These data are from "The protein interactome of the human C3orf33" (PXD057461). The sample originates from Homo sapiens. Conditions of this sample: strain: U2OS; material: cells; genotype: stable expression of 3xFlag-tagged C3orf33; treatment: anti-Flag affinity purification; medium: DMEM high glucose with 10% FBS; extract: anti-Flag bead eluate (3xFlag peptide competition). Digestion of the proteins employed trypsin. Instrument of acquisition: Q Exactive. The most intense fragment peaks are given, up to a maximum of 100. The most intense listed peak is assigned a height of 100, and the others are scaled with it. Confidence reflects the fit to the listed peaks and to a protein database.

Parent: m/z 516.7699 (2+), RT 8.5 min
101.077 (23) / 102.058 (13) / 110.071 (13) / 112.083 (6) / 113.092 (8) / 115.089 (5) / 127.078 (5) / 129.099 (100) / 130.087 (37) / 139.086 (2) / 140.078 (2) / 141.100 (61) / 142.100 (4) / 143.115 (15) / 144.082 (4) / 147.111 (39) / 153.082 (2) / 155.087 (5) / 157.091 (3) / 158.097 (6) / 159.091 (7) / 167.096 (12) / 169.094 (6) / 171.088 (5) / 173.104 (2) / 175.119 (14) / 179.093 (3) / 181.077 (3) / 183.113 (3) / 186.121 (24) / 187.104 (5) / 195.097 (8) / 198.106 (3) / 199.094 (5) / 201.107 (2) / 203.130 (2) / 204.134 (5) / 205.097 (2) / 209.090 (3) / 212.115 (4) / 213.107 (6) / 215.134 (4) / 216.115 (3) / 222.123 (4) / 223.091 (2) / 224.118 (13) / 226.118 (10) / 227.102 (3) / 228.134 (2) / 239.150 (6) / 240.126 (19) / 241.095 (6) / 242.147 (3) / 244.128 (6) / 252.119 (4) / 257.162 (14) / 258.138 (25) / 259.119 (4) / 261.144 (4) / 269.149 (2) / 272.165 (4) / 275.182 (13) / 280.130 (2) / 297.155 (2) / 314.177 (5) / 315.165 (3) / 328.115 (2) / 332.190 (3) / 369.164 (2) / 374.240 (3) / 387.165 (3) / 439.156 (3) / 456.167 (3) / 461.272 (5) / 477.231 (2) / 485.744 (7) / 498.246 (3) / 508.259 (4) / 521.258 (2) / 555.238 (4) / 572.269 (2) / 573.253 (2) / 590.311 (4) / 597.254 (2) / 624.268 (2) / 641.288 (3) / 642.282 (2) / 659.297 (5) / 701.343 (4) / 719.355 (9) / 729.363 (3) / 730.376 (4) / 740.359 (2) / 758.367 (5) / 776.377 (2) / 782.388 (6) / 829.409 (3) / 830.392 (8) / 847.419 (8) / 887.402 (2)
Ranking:
- (cam)-KQEESVQK (likely, 65%)
- K(cam)QEESVQK (long shot, 20%)
Measured neutral mass: 1031.525 Da
Fragment matches, taking the likeliest candidate: {"y1": 147.111, "y3": 374.240, "y4": 461.272, "y5": 590.311, "y6": 719.355, "y7": 847.419, "b1": 186.121, "b2": 314.177, "b4": 572.269, "b5": 659.297, "b6": 758.367, "y1-NH3": 130.087, "y2-H2O": 257.162, "y6-H2O": 701.343, "y7-H2O": 829.409, "y7-NH3": 830.392, "b2-NH3": 297.155, "b4-NH3": 555.238, "b5-H2O": 641.288, "b5-NH3": 642.282, "b6-H2O": 740.359, "prec-NH3^2": 508.259, "internal SVQ": 315.165}